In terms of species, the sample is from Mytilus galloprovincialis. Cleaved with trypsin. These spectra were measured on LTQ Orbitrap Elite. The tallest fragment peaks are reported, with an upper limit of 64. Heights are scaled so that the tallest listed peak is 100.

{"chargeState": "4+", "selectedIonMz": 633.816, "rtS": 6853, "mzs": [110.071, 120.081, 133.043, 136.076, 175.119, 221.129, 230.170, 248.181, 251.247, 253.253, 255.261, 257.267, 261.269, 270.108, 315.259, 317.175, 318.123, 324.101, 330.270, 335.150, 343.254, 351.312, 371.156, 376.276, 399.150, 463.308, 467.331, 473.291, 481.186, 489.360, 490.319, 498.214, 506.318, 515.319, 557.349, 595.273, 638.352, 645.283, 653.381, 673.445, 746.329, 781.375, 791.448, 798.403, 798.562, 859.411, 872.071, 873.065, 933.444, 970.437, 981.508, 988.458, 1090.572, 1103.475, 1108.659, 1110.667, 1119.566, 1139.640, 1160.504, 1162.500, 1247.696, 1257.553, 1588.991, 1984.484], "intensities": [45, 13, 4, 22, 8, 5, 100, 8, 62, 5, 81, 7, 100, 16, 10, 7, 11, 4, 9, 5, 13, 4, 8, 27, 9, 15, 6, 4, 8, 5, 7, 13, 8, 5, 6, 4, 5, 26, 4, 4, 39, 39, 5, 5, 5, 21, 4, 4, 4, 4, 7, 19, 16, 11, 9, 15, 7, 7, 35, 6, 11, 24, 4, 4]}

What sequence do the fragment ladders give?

A neutral mass of 2531.235 Da follows from the precursor at m/z 633.816 with charge 4+.

y ions: C-terminus first, starting mass water plus a proton (19.018):
y1 175.119: +156.101 = R
y2 335.150: +160.031 = C(+57.02)
y3 498.214: +163.064 = Y
y4 645.283: +147.069 = F
y5 746.329: +101.046 = T
y6 859.411: +113.082 = L/I
y7 988.458: +129.047 = E
y8 1103.475: +115.017 = D
y9 1160.504: +57.029 = G
y10 1257.553: +97.049 = P
Spacing between the final y ion and MH+: 1274.69 = residues left unassigned

b series, reading in from the N-terminus, initial value a proton (1.007):
b1 343.254: +342.247 = L/I with the terminal +229.16
b2 506.318: +163.064 = Y
b4 781.375: +275.057 = a gap that fits C(+57.02) + D (order open)

Joining the ladders at b 781.375 and y 1257.553: 494.32 = a gap that fits H + K(+229.16) (order open)

Partial sequence: [TMT6plex]-LY[275.057][494.32]PGDELTFYC[Carbamidomethyl]R. L stands for leucine or isoleucine, which have the same mass.

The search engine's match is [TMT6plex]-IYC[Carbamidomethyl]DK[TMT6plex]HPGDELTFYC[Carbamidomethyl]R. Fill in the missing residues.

275.057 = C[Carbamidomethyl]D (calculated 275.058)
494.32 = K[TMT6plex]H (calculated 494.317)
Peptide mass: 2531.234 Da (calculated).

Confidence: 0.99
Peak annotations:
  230.170 cleaved tag
  110.071 Imm-H
  746.329 y5
  781.375 b4
  1160.504 y9
  645.283 y4
  1257.553 y10
  136.076 Imm-Y
  859.411 y6
  988.458 y7
  270.108 internal PGD
  498.214 y3
  120.081 Imm-F
  343.254 b1
  318.123 y2-NH3
  1103.475 y8
  315.259 a1
  399.150 internal PGDE
  175.119 y1
  481.186 y3-NH3
  506.318 b2
  638.352 b6^2
  335.150 y2
  970.437 y7-H2O
  133.043 Imm-C(cam)